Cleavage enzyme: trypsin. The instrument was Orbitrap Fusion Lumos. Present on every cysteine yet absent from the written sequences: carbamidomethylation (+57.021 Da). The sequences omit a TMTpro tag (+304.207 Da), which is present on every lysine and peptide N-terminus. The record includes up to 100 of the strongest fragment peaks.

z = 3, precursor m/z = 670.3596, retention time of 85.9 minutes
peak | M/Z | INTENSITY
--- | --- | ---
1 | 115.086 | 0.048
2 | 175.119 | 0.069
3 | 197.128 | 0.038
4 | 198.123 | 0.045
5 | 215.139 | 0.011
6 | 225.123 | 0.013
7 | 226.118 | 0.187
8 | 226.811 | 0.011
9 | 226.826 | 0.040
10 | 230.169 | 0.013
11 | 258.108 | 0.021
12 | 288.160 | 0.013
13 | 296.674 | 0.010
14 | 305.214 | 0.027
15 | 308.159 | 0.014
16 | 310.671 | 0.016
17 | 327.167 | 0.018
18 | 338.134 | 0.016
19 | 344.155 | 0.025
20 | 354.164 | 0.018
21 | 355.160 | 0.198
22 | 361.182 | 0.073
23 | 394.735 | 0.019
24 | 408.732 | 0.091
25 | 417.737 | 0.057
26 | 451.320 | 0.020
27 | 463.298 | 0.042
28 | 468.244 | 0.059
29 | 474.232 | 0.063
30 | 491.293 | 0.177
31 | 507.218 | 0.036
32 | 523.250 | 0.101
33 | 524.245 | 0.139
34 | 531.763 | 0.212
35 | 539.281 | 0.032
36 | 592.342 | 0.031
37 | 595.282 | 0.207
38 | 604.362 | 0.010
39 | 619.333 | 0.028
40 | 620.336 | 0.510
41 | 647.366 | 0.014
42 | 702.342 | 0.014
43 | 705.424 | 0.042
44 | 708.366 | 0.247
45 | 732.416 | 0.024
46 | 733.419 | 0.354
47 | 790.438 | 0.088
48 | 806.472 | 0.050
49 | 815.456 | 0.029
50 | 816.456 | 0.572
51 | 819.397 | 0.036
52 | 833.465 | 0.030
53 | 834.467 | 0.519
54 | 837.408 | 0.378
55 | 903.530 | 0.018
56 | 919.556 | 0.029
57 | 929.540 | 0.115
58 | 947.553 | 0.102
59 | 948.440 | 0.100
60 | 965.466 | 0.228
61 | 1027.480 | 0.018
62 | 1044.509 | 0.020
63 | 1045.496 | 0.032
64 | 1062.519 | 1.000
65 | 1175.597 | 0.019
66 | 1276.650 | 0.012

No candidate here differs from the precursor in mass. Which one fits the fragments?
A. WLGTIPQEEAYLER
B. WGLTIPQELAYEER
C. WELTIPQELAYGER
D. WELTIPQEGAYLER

C, WELTIPQELAYGER. Series b and y, matched ions: 2 for A, 2 for B, 16 for C and 13 for D.

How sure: 99%
Peaks accounted for:
m/z 175.12: y1
m/z 361.18: y3
m/z 524.25: y4
m/z 595.28: y5
m/z 708.37: y6
m/z 837.41: y7
m/z 965.47: y8
m/z 1062.52: y9
m/z 531.76: y9 2+
m/z 1175.60: y10
m/z 1276.65: y11
m/z 491.29: b1
m/z 620.34: b2
m/z 733.42: b3
m/z 834.47: b4
m/z 947.55: b5
m/z 344.16: y3-NH3
m/z 507.22: y4-NH3
m/z 819.40: y7-H2O
m/z 948.44: y8-NH3
m/z 474.23: y8-H2O 2+
m/z 1044.51: y9-H2O
m/z 1045.50: y9-NH3
m/z 523.25: y9-NH3 2+
m/z 816.46: b4-H2O
m/z 929.54: b5-H2O
m/z 463.30: a1
m/z 592.34: a2
m/z 705.42: a3
m/z 806.47: a4
m/z 919.56: a5
m/z 197.13: int(LT-H2O)
m/z 198.12: int(PQ-CO)
m/z 215.14: int(LT)
m/z 226.12: int(PQ)
m/z 258.11: int(QE)
m/z 355.16: int(PQE)
m/z 468.24: int(IPQE)
m/z 539.28: int(PQELA)
m/z 702.34: int(PQELAY)
m/z 305.21: intact tag